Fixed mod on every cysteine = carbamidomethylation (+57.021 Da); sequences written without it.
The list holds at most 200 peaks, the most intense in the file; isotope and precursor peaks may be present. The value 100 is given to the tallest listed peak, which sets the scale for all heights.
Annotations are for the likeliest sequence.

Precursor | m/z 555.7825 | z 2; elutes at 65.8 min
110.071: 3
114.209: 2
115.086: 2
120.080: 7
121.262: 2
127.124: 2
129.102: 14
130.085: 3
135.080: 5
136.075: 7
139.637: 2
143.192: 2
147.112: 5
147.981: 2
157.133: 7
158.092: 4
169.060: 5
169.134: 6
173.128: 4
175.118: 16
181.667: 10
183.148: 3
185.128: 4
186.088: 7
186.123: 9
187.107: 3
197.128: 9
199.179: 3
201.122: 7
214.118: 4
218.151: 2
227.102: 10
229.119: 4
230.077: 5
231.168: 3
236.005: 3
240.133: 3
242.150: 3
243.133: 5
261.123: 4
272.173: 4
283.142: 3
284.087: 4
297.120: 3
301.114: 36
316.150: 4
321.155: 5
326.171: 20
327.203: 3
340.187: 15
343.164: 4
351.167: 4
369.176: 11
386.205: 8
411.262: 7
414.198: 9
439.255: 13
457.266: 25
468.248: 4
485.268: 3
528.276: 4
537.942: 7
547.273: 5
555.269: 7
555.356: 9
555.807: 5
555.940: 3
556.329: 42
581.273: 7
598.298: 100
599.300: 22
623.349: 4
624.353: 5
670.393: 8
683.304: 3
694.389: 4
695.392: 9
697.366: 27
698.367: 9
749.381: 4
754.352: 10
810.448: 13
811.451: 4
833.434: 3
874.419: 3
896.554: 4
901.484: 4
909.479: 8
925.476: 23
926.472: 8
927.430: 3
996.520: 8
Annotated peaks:
  175.118 y1 +R
  598.298 y4 +PYY
  697.366 y5 +V
  810.448 y6 +L
  925.476 y7 +D
  186.088 b2 +AN
  301.114 b3 +D
  414.198 b4 +L
  321.155 y2-NH3
  581.273 y4-NH3
  169.060 b2-NH3
  284.087 b3-NH3
  158.092 a2
  386.205 a4
  547.273 precursor-NH3(2+)
  169.134 int(VP-CO)
  197.128 int(VP)
  201.122 int(DL-CO)
  229.119 int(DL)
  230.077 int(ND)
  261.123 int(PY)
  343.164 int(NDL)
  136.075 imm. Y
  599.300 y4 isotope
  698.367 y5 isotope
  811.451 y6 isotope
  926.472 y7 isotope
Peptide candidates:
1) ANDLVPYYR, probability 99%
Error: -0.1 ppm
Bonds covered: 5 of 8
Taxon: Mycobacterium tuberculosis
Residues whose order the peaks leave open: A1-N2, P6-Y8

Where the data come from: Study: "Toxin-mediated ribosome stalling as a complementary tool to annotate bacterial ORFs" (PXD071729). Sample origin: Mycobacterium tuberculosis H37Rv. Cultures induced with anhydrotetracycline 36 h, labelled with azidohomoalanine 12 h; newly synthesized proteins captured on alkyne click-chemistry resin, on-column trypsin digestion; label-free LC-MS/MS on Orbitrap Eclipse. The proteins were cleaved with trypsin. The measurements were made on Orbitrap Eclipse.